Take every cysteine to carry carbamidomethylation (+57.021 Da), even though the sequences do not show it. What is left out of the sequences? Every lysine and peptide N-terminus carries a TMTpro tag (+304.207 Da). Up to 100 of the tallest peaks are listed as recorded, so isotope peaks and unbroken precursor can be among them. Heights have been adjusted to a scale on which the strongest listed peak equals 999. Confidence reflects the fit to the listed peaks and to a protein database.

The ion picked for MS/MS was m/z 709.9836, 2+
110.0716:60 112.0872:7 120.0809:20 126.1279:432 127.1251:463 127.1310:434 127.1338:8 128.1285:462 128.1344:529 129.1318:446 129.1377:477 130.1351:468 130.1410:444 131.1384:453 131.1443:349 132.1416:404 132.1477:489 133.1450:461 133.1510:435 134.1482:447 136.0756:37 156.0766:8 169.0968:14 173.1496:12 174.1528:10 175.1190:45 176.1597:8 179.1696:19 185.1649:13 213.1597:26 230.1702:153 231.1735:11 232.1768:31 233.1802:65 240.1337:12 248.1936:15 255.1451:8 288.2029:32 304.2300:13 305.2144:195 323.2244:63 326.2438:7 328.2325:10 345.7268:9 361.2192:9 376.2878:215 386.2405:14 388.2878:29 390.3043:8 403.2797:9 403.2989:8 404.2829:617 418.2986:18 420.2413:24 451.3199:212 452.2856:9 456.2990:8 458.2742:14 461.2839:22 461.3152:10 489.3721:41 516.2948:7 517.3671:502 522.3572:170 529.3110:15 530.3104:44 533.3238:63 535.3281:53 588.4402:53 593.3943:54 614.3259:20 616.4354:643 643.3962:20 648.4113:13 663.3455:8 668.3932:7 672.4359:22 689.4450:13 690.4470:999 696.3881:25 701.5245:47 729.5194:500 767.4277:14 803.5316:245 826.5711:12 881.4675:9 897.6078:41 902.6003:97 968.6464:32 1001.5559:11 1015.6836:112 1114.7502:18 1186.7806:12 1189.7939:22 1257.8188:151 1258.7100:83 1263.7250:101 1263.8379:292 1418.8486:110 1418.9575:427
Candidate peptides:
  VIVLPAAK - 99%
Modified residues: only the fixed ones; Theoretical neutral mass: 1417.9518 Da; Precursor mass error: +0.6 ppm; Intensity explained: 87%; Bond coverage: 7 of 7; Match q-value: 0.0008; From protein: Isoleucine--tRNA ligase, mitochondrial (IARS2, A0A9F2WAB4); Organism: Python bivittatus; Measured neutral mass: 1417.953 Da
Fragment annotation:
- 126.1279: reporter
- 127.1251: reporter
- 127.1310: reporter
- 127.1338: reporter
- 128.1285: reporter
- 128.1344: reporter
- 129.1318: reporter
- 129.1377: reporter
- 130.1351: reporter
- 130.1410: reporter
- 131.1384: reporter
- 131.1443: reporter
- 132.1416: reporter
- 132.1477: reporter
- 133.1450: reporter
- 133.1510: reporter
- 134.1482: reporter
- 169.0968: int. PA
- 185.1649: int. IV-CO
- 213.1597: int. IV
- 240.1337: int. PAA
- 305.2144: whole tag
- 326.2438: int. IVL
- 345.7268: y4++
- 376.2878: a1
- 404.2829: b1
- 451.3199: y1
- 489.3721: a2
- 517.3671: b2
- 522.3572: y2
- 588.4402: a3
- 593.3943: y3
- 616.4354: b3
- 672.4359: y4-H2O
- 690.4470: y4
- 701.5245: a4
- 729.5194: b4
- 803.5316: y5
- 826.5711: b5
- 897.6078: b6
- 902.6003: y6
- 968.6464: b7
- 1015.6836: y7
- 1418.9575: parent

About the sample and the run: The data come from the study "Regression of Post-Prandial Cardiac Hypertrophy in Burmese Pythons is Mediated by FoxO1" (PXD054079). The sample material stems from Python bivittatus. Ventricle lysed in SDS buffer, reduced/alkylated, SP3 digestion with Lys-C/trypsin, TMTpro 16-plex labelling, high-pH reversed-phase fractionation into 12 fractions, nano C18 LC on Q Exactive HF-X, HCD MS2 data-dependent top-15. Conditions of this sample: material: heart ventricle tissue; mixed: pooled feeding timepoints (TMT multiplex). Protease used: trypsin. Source instrument: Q Exactive HF-X. Charge deconvolution was applied to those fragments whose charge was readable.